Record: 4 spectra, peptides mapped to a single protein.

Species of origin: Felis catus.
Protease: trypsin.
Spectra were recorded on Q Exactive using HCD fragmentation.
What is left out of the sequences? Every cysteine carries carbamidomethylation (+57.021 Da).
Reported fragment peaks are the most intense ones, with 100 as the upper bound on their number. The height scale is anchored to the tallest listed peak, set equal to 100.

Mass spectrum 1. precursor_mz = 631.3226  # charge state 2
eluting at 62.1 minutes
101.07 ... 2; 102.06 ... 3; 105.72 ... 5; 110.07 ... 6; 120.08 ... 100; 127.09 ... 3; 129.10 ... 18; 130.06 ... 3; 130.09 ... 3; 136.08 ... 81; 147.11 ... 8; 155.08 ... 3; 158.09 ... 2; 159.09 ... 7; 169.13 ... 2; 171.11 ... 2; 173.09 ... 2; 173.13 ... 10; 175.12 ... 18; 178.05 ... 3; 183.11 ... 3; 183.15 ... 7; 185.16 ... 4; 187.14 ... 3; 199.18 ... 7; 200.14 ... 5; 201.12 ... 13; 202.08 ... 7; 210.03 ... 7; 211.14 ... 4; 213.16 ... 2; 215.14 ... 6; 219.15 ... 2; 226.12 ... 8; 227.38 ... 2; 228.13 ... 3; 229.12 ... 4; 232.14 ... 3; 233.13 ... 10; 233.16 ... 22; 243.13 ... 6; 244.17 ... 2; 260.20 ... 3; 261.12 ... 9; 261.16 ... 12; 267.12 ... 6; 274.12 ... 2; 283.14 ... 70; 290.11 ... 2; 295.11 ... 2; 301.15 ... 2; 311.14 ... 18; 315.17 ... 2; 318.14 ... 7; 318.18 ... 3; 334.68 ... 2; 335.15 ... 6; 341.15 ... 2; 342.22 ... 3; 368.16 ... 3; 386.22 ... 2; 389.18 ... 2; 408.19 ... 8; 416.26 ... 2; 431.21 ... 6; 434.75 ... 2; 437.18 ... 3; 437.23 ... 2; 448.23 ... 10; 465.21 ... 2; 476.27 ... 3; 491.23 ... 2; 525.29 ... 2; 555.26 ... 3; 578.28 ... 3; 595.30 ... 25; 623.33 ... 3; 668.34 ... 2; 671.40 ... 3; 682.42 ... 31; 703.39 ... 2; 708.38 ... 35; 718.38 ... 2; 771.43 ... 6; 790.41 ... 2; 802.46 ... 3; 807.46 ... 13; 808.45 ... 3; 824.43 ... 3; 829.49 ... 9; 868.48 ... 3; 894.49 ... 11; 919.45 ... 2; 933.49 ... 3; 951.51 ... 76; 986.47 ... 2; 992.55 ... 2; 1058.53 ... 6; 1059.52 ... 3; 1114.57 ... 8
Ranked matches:
#1 FYGSVLFLCR (confidence 0.99)
Identified fragments: 175.12 = y1, 335.15 = y2, 448.23 = y3, 595.30 = y4, 708.38 = y5, 894.49 = y7, 951.51 = y8, 1114.57 = y9, 311.14 = b2, 368.16 = b3, 158.09 = y1-NH3, 431.21 = y3-NH3, 578.28 = y4-NH3, 933.49 = y8-H2O, 437.18 = b4-H2O, 283.14 = a2, 185.16 = int. VL-CO, 213.16 = int. VL, 233.16 = int. LF-CO, 261.16 = int. LF, 274.12 = int. LC, 120.08 = imm(F), 136.08 = imm(Y)

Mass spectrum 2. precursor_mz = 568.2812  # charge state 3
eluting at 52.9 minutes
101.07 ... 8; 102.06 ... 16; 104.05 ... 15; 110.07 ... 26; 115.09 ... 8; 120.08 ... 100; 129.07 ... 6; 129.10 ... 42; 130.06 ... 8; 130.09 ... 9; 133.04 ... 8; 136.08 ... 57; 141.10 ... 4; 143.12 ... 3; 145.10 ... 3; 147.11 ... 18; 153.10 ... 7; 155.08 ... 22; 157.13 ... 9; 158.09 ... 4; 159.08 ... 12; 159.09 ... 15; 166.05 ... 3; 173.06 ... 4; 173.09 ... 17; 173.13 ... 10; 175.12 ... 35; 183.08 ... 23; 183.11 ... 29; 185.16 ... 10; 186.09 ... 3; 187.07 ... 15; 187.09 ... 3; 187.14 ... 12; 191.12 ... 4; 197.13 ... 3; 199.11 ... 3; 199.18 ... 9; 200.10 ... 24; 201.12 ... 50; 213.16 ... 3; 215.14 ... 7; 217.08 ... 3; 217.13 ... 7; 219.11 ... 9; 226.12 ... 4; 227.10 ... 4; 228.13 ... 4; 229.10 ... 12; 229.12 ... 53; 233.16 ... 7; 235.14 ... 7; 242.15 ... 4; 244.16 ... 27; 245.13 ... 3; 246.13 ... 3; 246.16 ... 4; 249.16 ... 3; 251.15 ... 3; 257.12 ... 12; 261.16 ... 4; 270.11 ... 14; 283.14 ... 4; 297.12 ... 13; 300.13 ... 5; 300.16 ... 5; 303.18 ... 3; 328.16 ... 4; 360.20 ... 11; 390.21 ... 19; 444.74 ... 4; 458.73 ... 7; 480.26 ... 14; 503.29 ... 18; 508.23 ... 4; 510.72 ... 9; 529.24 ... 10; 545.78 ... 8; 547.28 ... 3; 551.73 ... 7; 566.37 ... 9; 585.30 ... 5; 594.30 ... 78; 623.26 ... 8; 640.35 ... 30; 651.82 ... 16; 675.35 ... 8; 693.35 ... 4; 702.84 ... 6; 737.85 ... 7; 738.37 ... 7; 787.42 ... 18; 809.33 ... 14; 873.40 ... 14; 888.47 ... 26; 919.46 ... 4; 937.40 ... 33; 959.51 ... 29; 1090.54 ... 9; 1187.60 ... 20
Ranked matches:
#1 LDATDPMATFHLSQR (confidence 0.99)
Identified fragments: 175.12 = y1, 303.18 = y2, 390.21 = y3, 503.29 = y4, 640.35 = y5, 787.42 = y6, 888.47 = y7, 444.74 = y7(2+), 959.51 = y8, 480.26 = y8(2+), 1090.54 = y9, 545.78 = y9(2+), 1187.60 = y10, 594.30 = y10(2+), 651.82 = y11(2+), 737.85 = y13(2+), 229.12 = b2, 158.09 = y1-NH3, 585.30 = y10-H2O(2+), 201.12 = a2, 145.10 = int. AT-CO, 155.08 = int. AT-H2O, 159.08 = int. DA-CO, 173.09 = int. AT, 187.07 = int. DA, 217.08 = int. TD, 229.10 = int. PM, 251.15 = int. HL, 101.07 = imm(Q), 104.05 = imm(M), 110.07 = imm(H), 120.08 = imm(F)

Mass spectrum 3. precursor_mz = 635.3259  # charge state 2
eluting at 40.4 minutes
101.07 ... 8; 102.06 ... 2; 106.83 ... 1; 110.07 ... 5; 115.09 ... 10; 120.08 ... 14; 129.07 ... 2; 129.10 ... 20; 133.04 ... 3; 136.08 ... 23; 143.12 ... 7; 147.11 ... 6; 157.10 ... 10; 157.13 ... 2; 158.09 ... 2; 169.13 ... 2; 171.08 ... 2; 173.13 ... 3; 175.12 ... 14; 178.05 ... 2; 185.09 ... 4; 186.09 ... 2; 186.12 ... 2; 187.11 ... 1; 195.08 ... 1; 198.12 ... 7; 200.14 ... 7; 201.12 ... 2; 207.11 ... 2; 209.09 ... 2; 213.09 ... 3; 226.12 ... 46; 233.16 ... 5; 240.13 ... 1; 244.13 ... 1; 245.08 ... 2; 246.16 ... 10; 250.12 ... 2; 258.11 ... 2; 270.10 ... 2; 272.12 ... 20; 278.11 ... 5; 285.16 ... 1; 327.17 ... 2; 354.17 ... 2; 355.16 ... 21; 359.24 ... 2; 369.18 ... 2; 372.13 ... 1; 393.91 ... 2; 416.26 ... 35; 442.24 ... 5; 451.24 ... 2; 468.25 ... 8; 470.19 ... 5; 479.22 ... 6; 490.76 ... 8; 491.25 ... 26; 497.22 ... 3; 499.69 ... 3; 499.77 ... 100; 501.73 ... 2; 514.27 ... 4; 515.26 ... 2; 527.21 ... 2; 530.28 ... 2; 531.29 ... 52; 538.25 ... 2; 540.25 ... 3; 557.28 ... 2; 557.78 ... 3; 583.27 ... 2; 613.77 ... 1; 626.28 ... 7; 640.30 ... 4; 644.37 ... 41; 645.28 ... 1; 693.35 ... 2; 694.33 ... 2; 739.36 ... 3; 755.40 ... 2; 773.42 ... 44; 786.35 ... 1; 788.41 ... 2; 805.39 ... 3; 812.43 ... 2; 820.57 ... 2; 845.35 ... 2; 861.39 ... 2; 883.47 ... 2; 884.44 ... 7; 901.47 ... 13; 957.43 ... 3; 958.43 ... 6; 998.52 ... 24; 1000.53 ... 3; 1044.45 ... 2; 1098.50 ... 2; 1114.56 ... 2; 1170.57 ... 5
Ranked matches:
#1 VGDPQELN(deam)GIAR (confidence 0.99)
Identified fragments: 175.12 = y1, 246.16 = y2, 359.24 = y3, 416.26 = y4, 531.29 = y5, 644.37 = y6, 773.42 = y7, 901.47 = y8, 451.24 = y8(2+), 998.52 = y9, 499.77 = y9(2+), 557.28 = y10(2+), 1170.57 = y11, 157.10 = b2, 272.12 = b3, 369.18 = b4, 626.28 = b6, 739.36 = b7, 158.09 = y1-NH3, 755.40 = y7-H2O, 883.47 = y8-H2O, 884.44 = y8-NH3, 442.24 = y8-H2O(2+), 490.76 = y9-H2O(2+), 491.25 = y9-NH3(2+), 479.22 = b5-H2O, 129.10 = a2, 244.13 = a3, 185.09 = int. DP-CO, 198.12 = int. PQ-CO, 213.09 = int. DP, 226.12 = int. PQ, 258.11 = int. QE, 355.16 = int. PQE, 468.25 = int. PQEL, 470.19 = int. DPQE, 640.30 = int. PQELN(deam)G, 101.07 = imm(Q), 102.06 = imm(E)

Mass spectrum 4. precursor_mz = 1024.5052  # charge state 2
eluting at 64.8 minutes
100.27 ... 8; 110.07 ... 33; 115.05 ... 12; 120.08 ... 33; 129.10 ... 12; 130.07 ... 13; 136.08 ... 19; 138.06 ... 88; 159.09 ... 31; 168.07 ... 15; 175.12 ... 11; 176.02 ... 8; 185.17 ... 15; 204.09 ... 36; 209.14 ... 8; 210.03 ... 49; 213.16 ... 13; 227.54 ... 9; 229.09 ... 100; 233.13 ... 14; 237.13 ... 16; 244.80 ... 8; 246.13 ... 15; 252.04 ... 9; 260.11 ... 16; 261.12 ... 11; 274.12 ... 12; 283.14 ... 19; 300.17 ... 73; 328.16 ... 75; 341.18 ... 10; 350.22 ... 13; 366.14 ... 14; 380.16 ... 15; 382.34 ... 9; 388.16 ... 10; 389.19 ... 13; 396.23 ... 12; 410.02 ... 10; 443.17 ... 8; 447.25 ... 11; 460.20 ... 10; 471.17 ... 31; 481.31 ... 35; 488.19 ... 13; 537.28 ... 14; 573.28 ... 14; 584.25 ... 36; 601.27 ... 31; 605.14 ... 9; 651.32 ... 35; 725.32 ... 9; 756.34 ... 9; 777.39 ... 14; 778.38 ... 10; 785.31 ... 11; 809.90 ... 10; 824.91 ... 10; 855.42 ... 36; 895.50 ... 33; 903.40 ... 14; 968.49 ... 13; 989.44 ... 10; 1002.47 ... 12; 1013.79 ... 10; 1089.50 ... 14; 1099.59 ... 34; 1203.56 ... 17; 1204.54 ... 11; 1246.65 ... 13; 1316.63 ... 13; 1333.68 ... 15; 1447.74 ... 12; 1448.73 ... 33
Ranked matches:
#1 GGNVCINSFGFGGSNVHVIL (confidence 0.99)
Identified fragments: 481.31 = y4, 895.50 = y9, 1099.59 = y11, 1246.65 = y12, 1333.68 = y13, 1447.74 = y14, 115.05 = b2, 229.09 = b3, 328.16 = b4, 488.19 = b5, 601.27 = b6, 471.17 = b5-NH3, 584.25 = b6-NH3, 785.31 = b8-NH3, 300.17 = a4, 460.20 = a5, 573.28 = a6, 350.22 = int. HVI, 388.16 = int. CIN, 110.07 = imm(H), 120.08 = imm(F)

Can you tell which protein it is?
Fatty acid synthase (FASN, A0ABI7YDG3).